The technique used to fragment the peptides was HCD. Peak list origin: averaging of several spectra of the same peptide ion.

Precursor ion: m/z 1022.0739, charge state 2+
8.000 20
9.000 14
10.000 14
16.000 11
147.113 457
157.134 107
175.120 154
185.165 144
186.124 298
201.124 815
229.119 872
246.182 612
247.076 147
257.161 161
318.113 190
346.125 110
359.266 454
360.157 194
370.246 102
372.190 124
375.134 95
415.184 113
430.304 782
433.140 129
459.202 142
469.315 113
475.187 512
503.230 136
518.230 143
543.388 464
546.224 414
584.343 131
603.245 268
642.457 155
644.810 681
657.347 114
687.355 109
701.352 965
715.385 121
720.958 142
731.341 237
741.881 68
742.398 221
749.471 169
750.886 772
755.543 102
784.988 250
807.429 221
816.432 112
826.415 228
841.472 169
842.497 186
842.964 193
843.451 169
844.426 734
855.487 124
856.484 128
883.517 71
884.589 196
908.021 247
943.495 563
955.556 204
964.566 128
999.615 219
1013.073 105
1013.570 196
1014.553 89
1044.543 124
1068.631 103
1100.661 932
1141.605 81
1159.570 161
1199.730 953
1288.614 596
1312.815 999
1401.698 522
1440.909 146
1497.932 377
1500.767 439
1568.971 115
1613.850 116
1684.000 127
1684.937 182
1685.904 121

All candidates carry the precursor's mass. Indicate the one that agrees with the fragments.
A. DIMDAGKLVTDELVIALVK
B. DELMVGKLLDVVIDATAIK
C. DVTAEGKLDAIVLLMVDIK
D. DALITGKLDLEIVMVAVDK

Option A. Matched b and y fragment ions: 40 for A, 2 for B, 3 for C and 2 for D.

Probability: 0.99
Fragment ions: 147.113 = y1; 186.124 = internal-GK; 201.124 = a2; 229.119 = b2; 246.182 = y2; 247.076 = internal-MD; 257.161 = internal-AGK; 318.113 = internal-MDA; 346.125 = internal-TDE; 359.266 = y3; 360.157 = b3; 370.246 = internal-AGKL; 372.190 = internal-DAGK; 375.134 = internal-MDAG; 430.304 = y4; 475.187 = b4; 518.230 = a5; 543.388 = y5; 546.224 = b5; 603.245 = b6; 642.457 = y6; 644.810 = b12^2+; 701.352 = b13^2+; 720.958 = y13^2+; 731.341 = b7; 741.881 = b14-H2O^2+; 749.471 = y14^2+; 750.886 = b14^2+; 755.543 = y7; 784.988 = y15^2+; 807.429 = b15^2+; 816.432 = a8; 826.415 = b8-H2O; 842.497 = y16^2+; 844.426 = b8; 884.589 = y8; 908.021 = y17^2+; 943.495 = b9; 955.556 = y18-H2O^2+; 964.566 = y18^2+; 999.615 = y9; 1013.073 = parent-H2O^2+; 1013.570 = parent-NH3^2+; 1044.543 = b10; 1100.661 = y10; 1159.570 = b11; 1199.730 = y11; 1288.614 = b12; 1312.815 = y12; 1401.698 = b13; 1440.909 = y13; 1497.932 = y14; 1500.767 = b14; 1568.971 = y15; 1613.850 = b15; 1684.000 = y16